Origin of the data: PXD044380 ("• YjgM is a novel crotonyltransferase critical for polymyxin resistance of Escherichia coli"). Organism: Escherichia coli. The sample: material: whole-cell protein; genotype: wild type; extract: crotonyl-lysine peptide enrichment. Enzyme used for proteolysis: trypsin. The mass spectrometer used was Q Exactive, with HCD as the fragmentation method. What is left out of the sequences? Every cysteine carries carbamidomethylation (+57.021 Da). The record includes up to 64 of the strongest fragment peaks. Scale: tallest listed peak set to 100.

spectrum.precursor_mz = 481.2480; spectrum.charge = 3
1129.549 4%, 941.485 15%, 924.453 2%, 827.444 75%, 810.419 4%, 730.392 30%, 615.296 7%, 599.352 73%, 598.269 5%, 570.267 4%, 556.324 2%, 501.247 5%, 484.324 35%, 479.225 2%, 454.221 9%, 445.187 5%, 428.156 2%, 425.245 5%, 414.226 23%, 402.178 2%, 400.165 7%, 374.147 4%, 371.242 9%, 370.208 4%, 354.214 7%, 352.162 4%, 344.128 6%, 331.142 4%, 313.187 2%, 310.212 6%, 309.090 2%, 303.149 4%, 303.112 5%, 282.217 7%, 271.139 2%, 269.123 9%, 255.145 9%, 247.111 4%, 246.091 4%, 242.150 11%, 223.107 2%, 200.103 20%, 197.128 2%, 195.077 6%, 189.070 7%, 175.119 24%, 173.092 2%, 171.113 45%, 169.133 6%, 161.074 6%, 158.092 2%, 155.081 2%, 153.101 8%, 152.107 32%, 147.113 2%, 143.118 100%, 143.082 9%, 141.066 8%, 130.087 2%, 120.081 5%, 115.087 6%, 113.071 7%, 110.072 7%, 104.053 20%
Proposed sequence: AVAAGMNPMDLK[Crotonyl]R (confidence 99%)
Monoisotopic mass: 1440.7217 Da; Share of listed intensity explained: 80%; Cleavages seen: 11 of 12; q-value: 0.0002; Protein's organism: Escherichia coli; Measured neutral mass: 1440.722 Da; Residues whose order the peaks leave open: A1-V2
Ion assignments: 175.119 is y1 +R; 371.242 is y2 +K[Crotonyl]; 484.324 is y3 +L; 599.352 is y4 +D; 730.392 is y5 +M; 827.444 is y6 +P; 414.226 is y6^2+; 941.485 is y7 +N; 1129.549 is y9 +GM; 171.113 is b2 +AV; 242.150 is b3 +A; 313.187 is b4 +A; 370.208 is b5 +G; 501.247 is b6 +M; 615.296 is b7 +N; 158.092 is y1-NH3; 354.214 is y2-NH3; 810.419 is y6-NH3; 924.453 is y7-NH3; 153.101 is b2-H2O; 598.269 is b7-NH3; 143.118 is a2; 115.087 is AA-CO internal; 143.082 is AA internal; 161.074 is GM-CO internal; 189.070 is GM internal; 200.103 is AAG internal; 246.091 is MN internal; 282.217 is LK[Crotonyl]-CO internal; 303.112 is GMN internal; 310.212 is LK[Crotonyl] internal; 331.142 is AAGM internal; 344.128 is PMD internal; 374.147 is AGMN internal; 400.165 is GMNP internal; 104.053 is immonium M